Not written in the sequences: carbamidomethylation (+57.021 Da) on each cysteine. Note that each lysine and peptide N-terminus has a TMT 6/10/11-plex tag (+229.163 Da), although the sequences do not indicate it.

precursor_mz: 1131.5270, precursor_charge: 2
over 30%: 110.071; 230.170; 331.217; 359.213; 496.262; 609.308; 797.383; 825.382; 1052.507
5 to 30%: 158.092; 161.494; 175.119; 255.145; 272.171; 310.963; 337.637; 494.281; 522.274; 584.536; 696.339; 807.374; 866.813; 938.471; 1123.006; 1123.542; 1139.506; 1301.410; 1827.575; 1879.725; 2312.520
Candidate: EYSSELNAPSQESDSHPR
Assignment confidence: very strong
Modifications: only the fixed ones | Elemental formula: C91[13C]4H145N26[15N]O37 | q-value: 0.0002 | Protein match: RNA-binding protein 25 (RBM25, P49756) | Residues: 217-234 | Species: Homo sapiens | Precursor neutral mass: 2261.039 Da | Order not shown by the fragments: P9-D14, S15-H16
Ions assigned: y4+ 496.262; intact tag 230.170; b1+ 359.213; b5+ 825.382; b7+ 1052.507; b3+ 609.308; a1+ 331.217; immonium H 110.071; a5+ 797.383; y10+ 1139.506; b8+ 1123.542; b4+ 696.339; y1+ 175.119; y2+ 272.171; b2+ 522.274; a2+ 494.281; b6+ 938.471; b5-H2O+ 807.374; y2-NH3+ 255.145; prec-NH3++ 1123.006; y1-NH3+ 158.092

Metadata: Species of origin: Homo sapiens. Sample details: strain: KKU-055; material: biliary tract cancer cells; extract: whole proteome. Proteins were digested with trypsin. Mass spectrometer: Q Exactive.